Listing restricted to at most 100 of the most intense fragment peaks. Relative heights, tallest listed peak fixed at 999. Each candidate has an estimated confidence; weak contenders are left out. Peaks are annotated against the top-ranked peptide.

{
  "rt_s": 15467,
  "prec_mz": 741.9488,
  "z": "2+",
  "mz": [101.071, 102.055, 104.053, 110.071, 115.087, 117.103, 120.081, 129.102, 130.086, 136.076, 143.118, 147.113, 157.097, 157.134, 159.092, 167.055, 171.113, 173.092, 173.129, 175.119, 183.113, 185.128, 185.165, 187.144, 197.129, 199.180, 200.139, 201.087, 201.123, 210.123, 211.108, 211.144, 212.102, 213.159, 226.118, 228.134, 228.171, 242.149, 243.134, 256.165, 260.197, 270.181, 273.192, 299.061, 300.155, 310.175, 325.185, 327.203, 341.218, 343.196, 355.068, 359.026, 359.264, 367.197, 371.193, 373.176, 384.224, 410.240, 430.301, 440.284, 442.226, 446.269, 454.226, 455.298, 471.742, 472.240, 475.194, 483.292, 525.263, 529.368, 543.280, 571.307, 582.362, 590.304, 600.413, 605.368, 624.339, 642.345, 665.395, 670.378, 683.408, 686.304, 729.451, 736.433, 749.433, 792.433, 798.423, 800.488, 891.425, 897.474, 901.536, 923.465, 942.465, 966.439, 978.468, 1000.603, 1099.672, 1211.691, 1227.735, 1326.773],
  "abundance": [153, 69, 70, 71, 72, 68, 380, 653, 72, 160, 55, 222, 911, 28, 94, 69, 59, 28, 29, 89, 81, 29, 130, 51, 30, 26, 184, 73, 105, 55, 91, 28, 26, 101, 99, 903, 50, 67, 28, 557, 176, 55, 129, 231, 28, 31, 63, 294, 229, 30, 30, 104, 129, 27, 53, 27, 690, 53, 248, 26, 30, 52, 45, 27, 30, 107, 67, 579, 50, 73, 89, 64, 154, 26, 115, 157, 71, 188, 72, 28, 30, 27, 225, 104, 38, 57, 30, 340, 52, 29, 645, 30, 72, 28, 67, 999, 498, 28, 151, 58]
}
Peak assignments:
101.071 immonium Q
102.055 immonium E
129.102 a1+
130.086 y1-NH3+
143.118 int AV-CO
147.113 y1+
157.097 b1+
171.113 int AV
173.092 int TA
173.129 int VT-CO
183.113 int VT-H2O
185.165 int VL-CO
200.139 int VQ-CO
201.087 int AE
201.123 int VT
213.159 int VL
228.134 int VQ
228.171 a2+
242.149 int AVA
256.165 b2+
260.197 y2+
270.181 int VAV
300.155 int EAV
327.203 int VQV
341.218 int AVAV
359.264 y3+
367.197 b3-NH3+
371.193 int AEAV
384.224 b3+
430.301 y4+
455.298 a4+
483.292 b4+
529.368 y5+
582.362 b5+
600.413 y6+
605.368 y12-H2O++
665.395 b6-H2O+
683.408 b6+
729.451 y7+
736.433 b7-H2O+
800.488 y8+
901.536 y9+
1000.603 y10+
1099.672 y11+
1227.735 y12+
First choice: (+43.01)-IVQVVTAEAVAVLK
Posterior probability: 99%
Molecular formula: C67H119N17O20 | Monoisotopic mass: 1481.8817 Da | Mass error: +0.9 ppm | Intensity explained: 74% | Species: Homo sapiens | Order taken from the database: none

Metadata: Origin (species): Homo sapiens. Sample conditions: material: cell line; strain: KURAMOCHI. Digested with trypsin. The method of fragmentation was HCD.